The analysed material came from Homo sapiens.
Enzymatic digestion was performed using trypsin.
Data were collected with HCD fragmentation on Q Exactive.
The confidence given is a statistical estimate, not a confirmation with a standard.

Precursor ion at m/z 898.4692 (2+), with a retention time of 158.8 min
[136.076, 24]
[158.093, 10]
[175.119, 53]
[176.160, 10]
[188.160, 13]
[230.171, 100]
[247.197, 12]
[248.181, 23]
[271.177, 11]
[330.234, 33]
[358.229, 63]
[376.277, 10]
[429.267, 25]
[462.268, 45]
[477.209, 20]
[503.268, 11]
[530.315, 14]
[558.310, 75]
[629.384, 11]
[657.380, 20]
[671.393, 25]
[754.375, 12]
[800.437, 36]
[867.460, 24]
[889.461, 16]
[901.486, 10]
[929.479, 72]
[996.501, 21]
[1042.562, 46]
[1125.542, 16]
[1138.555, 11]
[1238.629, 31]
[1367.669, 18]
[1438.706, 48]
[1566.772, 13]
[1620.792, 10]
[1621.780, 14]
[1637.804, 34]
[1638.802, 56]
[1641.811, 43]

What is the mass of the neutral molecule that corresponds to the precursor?
From (m/z − 1.00728) × 2 we get 1794.924 Da.

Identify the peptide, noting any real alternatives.
(tmt)-QAELEEIYESSIR, high, 99%

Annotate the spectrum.
175.119 [y1]; 462.268 [y4]; 754.375 [y6]; 867.460 [y7]; 996.501 [y8]; 1125.542 [y9]; 1238.629 [y10]; 1367.669 [y11]; 1438.706 [y12]; 358.229 [b1]; 429.267 [b2]; 558.310 [b3]; 671.393 [b4]; 800.437 [b5]; 929.479 [b6]; 1042.562 [b7]; 158.093 [y1-NH3]; 271.177 [y2-NH3]; 330.234 [a1]; 530.315 [a3]; 901.486 [a6]; 889.461 [prec-H2O^2]; 136.076 [imm Y]; 230.171 [whole tag]

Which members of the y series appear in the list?
y1, y4, y6, y7, y8, y9, y10, y11 and y12.

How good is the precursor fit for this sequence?
A theoretical m/z of 898.4674 puts the error at +2.0 ppm.

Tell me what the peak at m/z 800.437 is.
m/z 800.437 is assigned as b5, that is, the first 5 residues (QAELE), charge 1+.